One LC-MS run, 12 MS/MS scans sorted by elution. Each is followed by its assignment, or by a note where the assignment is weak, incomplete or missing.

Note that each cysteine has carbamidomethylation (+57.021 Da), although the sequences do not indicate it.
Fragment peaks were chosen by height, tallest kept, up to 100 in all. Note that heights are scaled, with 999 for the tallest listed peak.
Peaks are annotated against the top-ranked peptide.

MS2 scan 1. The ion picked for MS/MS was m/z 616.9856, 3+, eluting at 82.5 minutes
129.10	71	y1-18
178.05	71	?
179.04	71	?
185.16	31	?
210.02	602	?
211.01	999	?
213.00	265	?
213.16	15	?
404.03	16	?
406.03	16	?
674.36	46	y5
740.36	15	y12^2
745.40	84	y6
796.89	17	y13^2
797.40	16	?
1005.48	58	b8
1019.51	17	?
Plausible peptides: {"KQLLEYDDVANEQRK": "strong"}

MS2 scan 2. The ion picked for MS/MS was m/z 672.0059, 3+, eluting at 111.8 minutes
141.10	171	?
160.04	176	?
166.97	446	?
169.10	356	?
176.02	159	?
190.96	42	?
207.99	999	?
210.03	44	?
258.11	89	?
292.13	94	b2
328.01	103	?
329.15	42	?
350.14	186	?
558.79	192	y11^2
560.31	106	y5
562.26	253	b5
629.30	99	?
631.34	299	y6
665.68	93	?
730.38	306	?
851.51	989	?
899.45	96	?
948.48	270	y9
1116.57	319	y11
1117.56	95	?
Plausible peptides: {"YQQAAPAPAPASMVAVQDAK": "strong"}

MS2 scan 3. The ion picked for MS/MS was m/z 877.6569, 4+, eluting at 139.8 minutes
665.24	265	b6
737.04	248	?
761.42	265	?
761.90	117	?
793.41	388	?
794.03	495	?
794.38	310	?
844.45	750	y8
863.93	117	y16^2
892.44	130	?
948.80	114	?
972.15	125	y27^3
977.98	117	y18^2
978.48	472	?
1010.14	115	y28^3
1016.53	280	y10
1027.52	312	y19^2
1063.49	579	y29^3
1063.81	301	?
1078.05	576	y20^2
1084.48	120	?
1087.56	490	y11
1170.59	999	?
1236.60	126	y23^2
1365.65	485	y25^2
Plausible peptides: {"TSMCNALEEM(ox)GLTVEVHHHEVATAGQNEIGVK": "moderate", "TAM(ox)CNALEEMGQTVEVHHHEVATAGQNEIGVK via the M+1 peak": "very weak"}
More than one sequence is compatible with the scan.

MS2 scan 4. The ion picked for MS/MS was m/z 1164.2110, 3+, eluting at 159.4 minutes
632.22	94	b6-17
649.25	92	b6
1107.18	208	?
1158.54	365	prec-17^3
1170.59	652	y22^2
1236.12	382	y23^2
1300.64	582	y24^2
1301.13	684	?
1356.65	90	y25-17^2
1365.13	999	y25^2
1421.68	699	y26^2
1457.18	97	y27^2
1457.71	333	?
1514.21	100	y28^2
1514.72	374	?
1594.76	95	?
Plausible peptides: {"TAMCNALEEMGQTVEVHHHEVATAGQNEIGVK": "weak"}

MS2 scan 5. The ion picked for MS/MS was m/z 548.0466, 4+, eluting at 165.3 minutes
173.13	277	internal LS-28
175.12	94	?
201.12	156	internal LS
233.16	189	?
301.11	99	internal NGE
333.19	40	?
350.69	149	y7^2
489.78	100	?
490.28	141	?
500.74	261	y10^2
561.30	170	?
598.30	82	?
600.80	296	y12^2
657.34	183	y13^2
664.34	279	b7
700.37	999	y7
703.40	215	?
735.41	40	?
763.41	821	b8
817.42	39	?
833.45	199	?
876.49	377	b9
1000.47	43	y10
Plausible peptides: {"AGLHLGDVILSINGEPAGDGRK": "strong"}

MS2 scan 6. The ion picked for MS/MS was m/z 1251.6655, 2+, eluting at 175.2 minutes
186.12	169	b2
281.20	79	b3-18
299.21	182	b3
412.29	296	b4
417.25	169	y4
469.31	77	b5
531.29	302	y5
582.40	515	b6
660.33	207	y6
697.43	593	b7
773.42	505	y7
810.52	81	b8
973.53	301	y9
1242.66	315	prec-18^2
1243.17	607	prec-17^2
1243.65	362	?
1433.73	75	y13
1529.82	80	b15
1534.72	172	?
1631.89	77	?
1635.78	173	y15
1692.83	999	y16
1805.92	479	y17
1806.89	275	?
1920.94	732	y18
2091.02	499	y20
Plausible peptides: {"GKIIGIDLGTTNSCVSILENGNVK": "very strong"}

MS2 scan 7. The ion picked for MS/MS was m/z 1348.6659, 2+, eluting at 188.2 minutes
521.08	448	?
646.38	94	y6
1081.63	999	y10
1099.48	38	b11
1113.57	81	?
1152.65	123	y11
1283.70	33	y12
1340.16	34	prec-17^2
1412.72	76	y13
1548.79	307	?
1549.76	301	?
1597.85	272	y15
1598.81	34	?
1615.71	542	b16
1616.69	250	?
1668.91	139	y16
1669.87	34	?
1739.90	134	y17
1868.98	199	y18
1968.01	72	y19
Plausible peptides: {"ANNGDAWVEAAGKEMAPPQISAEVLK": "strong"}

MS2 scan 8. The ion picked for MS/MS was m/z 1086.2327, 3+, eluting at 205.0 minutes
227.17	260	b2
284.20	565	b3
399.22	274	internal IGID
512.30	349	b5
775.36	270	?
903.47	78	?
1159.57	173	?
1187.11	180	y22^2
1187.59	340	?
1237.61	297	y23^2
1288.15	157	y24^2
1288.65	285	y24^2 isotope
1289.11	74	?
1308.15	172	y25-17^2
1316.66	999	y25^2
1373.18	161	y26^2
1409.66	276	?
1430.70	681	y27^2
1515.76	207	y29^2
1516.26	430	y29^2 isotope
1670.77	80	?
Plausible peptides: {"IIGIDLGTTNSCVSILENGNVKVIENAEGAR": "strong"}

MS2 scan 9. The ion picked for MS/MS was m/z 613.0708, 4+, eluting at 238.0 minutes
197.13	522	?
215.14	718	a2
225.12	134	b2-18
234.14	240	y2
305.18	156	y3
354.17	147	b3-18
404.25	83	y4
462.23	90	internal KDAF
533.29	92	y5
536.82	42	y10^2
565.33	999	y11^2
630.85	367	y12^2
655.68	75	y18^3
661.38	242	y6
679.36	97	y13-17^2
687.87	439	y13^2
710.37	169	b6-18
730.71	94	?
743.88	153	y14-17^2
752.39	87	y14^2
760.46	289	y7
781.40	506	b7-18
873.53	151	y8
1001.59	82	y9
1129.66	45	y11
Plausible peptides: {"EIELKDAFENMGAQLVKEVASK": "very strong"}

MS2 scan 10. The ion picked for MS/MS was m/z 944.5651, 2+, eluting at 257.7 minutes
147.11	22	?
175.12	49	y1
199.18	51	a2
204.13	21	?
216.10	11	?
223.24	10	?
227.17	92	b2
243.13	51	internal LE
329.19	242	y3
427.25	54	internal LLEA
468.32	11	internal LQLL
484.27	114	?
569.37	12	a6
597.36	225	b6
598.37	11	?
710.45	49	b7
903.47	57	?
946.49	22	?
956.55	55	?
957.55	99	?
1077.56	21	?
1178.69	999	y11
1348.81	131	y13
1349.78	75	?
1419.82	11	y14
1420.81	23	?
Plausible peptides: {"LLLEAGIPEGVLQLLPGR": "strong"}

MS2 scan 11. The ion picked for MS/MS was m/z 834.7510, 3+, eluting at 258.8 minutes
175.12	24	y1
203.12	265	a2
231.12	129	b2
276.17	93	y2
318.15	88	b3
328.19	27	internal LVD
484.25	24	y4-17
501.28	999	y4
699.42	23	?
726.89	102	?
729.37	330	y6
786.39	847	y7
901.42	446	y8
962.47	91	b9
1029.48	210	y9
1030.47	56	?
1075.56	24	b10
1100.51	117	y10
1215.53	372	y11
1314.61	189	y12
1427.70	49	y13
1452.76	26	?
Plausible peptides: {"VMSMVDSVLLLVDAQDGPMPQTR": "very strong"}

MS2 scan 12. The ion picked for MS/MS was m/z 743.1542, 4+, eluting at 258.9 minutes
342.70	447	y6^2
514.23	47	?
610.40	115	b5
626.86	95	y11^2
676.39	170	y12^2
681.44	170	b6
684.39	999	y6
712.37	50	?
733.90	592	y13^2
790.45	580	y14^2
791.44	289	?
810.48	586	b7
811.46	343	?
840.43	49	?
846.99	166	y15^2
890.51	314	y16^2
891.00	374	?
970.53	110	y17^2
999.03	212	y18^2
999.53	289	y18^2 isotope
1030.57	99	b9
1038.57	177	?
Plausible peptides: {"LRNLLAEYGCSLLDVINILDPQAGRR": "strong"}

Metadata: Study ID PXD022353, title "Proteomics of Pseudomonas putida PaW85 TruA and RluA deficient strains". The sample derives from Pseudomonas putida KT2440. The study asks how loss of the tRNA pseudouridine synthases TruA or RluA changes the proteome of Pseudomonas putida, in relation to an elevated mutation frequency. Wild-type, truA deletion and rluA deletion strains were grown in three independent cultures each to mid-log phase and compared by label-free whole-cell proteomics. Experimental condition: strain: PaW85 (KT2440 isogenic); material: whole cells; genotype: rluA deletion; medium: M9 glucose + casamino acids; time: mid-log phase. Digestion of the proteins employed trypsin. Instrument: LTQ Orbitrap XL.